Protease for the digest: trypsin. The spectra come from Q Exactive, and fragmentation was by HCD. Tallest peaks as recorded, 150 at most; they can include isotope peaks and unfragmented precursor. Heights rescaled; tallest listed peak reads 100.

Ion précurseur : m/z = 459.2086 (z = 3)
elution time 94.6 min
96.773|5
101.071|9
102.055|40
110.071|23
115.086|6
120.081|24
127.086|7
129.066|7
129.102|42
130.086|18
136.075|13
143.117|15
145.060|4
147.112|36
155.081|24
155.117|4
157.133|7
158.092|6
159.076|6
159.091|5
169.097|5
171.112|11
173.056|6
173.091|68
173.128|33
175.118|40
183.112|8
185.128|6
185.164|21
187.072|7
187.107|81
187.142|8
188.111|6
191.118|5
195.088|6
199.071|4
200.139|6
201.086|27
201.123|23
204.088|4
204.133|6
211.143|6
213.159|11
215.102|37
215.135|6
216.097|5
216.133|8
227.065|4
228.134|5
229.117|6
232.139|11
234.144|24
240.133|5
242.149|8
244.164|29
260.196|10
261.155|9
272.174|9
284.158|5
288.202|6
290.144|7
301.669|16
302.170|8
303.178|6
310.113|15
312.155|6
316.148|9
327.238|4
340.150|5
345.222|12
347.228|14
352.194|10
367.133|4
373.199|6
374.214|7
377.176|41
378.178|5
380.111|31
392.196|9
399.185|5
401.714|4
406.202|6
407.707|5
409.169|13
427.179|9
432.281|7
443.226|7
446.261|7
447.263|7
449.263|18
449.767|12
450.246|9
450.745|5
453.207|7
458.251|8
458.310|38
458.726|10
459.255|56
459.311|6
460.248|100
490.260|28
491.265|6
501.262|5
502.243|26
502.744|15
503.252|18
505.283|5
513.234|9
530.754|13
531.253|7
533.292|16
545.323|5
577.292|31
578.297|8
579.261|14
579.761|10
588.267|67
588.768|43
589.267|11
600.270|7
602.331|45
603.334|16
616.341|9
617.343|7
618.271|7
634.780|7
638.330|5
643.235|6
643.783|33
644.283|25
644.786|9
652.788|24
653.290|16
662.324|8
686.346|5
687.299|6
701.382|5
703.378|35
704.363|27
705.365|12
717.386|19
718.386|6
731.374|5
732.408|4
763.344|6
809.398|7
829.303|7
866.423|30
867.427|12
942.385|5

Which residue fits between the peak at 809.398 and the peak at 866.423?
The observed gap, 57.025, agrees with the residue mass of glycine (G), 57.021.

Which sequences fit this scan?
1. AEDGHGFEGELSK - 99%

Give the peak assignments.
Imm-E (102.055) | Imm-H (110.071) | Imm-F (120.081) | y1-H2O (129.102) | y1-NH3 (130.086) | y1 (147.112) | a2 (173.091) | b2 (201.086) | y2-H2O (216.133) | y2 (234.144) | int. DGH (310.113) | y3 (347.228) | int. DGHG (367.133) | p-H2O+++ (453.207) | y9++ (502.243) | y9++ iso1 (502.744) | y10++ (530.754) | y10++ iso1 (531.253) | y5 (533.292) | y11-H2O++ (579.261) | y11-H2O++ iso1 (579.761) | y11++ (588.267) | y11++ iso1 (588.768) | y11++ iso2 (589.267) | y12-H2O++ (643.783) | y12-H2O++ iso1 (644.283) | y12-H2O++ iso2 (644.786) | y12++ (652.788) | y12++ iso1 (653.290) | y7 (809.398) | y8 (866.423) | y8 iso1 (867.427)

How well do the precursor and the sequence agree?
Theoretical m/z = 459.2090, thus error = -0.9 ppm.